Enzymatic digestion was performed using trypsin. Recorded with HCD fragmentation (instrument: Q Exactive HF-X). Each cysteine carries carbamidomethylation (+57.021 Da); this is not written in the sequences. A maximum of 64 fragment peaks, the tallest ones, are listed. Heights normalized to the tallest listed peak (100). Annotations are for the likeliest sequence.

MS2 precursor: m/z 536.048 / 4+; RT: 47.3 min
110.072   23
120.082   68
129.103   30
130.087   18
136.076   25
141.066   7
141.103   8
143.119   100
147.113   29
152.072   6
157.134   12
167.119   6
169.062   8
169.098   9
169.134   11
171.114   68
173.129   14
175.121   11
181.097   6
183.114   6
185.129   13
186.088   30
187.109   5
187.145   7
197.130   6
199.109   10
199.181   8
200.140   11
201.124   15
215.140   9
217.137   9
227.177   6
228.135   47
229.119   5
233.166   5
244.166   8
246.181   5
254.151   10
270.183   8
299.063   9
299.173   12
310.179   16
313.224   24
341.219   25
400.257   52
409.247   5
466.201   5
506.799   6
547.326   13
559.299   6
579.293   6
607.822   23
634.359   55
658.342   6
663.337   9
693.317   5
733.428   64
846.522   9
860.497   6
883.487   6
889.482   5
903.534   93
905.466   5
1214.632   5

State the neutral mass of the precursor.
2140.163 Da, from (m/z − 1.00728) × 4.

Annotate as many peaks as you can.
110.07 imm. H, 120.08 imm. F, 129.10 y1-18, 130.09 y1-17, 136.08 imm. Y, 147.11 y1, 169.06 b2-17, 186.09 b2, 299.17 b3, 310.18 y2, 341.22 int. NIL, 409.25 y3, 559.30 y9^2, 607.82 y10^2, 658.34 y11^2, 693.32 int. PAYSHH, 883.49 y7, 1214.63 y10

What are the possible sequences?
1) ANILAVFPTPAYSHHIVYK [very high, 99%]

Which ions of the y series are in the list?
y1, y2, y3, y7, y9, y10 and y11.